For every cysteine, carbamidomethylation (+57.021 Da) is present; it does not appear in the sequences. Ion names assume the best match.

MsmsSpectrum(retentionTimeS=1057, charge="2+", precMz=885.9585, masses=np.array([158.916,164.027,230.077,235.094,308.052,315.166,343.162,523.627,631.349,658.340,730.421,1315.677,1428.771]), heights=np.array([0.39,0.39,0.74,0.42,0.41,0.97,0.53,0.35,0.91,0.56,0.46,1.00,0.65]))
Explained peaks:
mz,ion
631.349,y6
730.421,y7
1315.677,y12
658.340,y12^2
230.077,b3
343.162,b4
315.166,a4
Best hit: GGDIINNQQTVAGNNKK 90%
Modifications: none
Formula: C72H123N25O27
Mass error: +0.2 ppm
Explained intensity: 66%
Bond coverage: 5 of 16
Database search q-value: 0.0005
Residues whose order the peaks leave open: G1-D3, N6-T10, A12-K17

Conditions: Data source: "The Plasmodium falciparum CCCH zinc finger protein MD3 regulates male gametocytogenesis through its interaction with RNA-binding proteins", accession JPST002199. Sample conditions: organism: Plasmodium falciparum. Proteins were proteolysed with trypsin. Fragmentation was done with HCD.